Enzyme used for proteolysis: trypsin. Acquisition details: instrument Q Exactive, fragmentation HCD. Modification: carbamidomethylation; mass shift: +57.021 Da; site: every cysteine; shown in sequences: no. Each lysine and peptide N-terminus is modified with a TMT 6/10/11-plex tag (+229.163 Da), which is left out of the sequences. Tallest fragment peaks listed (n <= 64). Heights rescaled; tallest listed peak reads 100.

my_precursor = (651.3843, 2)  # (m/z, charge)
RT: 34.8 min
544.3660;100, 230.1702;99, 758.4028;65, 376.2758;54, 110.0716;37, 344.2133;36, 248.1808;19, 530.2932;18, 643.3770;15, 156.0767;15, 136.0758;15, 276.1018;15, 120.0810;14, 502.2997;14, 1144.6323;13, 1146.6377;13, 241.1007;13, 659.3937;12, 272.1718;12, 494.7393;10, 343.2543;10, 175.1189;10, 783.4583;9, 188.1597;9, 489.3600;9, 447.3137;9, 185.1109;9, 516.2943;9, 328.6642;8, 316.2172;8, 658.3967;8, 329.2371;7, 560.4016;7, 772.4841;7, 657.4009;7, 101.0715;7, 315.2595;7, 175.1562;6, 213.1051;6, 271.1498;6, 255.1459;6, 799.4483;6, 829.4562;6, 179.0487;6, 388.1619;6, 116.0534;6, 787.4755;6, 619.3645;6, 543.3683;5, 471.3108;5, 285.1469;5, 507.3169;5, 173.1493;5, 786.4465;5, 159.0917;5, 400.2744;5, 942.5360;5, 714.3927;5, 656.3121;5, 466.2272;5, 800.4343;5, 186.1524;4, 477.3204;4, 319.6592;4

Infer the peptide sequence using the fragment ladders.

With m/z 651.3843 and charge 2+, the precursor has a neutral mass of 1300.754 Da.

Reading the y ions from the C-terminus, with water plus a proton (19.018) as the start:
y1 376.2758: +357.2580 = K(+229.16)
y2 447.3137: +71.0379 = A
y3 544.3660: +97.0523 = P
y4 659.3937: +115.0277 = D
y5 772.4841: +113.0904 = L/I
Remaining mass between the last y ion and MH+: 529.28 = a gap that may be H + Y, or N + W, after taking off the terminal +229.16 (this step gives no order)

b ions, from the N-terminus, starting at a proton (1.007):
b1 344.2133: +343.2060 = N with the terminal +229.16
b2 530.2932: +186.0799 = W
b3 643.3770: +113.0838 = L/I
b4 758.4028: +115.0258 = D
Whole peptide (MH+, less water) minus the last b ion: 525.35 = a stretch of undetermined residues

The assignment is NWLDPAK, and calculation gives its mass as 1300.755 Da. The ladders do not distinguish L from I.

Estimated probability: 0.99
Fragment assignments: 159.09 = imm(W); 230.17 = tag ion; 316.22 = a1; 344.21 = b1; 376.28 = y1; 447.31 = y2; 502.30 = a2; 530.29 = b2; 544.37 = y3; 643.38 = b3; 659.39 = y4; 758.40 = b4; 772.48 = y5